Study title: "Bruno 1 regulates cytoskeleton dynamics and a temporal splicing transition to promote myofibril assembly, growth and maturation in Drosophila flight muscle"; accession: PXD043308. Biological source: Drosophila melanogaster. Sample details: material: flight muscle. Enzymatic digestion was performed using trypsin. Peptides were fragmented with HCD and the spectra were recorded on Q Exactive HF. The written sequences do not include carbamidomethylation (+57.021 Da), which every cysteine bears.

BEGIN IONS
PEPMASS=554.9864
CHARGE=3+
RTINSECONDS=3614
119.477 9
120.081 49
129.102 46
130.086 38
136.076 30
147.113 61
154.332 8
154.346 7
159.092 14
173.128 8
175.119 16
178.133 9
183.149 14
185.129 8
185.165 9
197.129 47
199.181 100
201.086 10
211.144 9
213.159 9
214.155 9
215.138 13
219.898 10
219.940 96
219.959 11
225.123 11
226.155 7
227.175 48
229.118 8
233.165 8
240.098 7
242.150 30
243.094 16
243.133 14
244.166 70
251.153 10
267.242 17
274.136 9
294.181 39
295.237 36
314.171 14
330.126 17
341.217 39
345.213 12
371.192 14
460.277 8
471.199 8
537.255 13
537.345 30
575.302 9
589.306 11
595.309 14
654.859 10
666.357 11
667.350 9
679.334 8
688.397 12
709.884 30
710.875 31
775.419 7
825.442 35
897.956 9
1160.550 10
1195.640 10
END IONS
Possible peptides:
1. ILQLEQIHIDEAIK [confident]
PTMs: none | Molecular formula: C75H127N19O23 | Explained intensity: 34% | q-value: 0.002 | Protein: RE18748p (Mterf4, Q8SXK0) | Residues: 30-43 | Precursor neutral mass: 1661.937 Da | Residues whose order the peaks leave open: E5-I7, E11-I13
Peak assignments: y1-H2O = 129.102 | y1-NH3 = 130.086 | y1 = 147.113 | a2 = 199.181 | b2 = 227.175 | int. EAI = 314.171 | int. QLE = 371.192 | y4 = 460.277 | y5 = 575.302 | y10-H2O++ = 589.306 | y11++ = 654.859 | y6 = 688.397 | y12-H2O++ = 709.884 | y13++ = 775.419 | y7 = 825.442 | y10 = 1195.640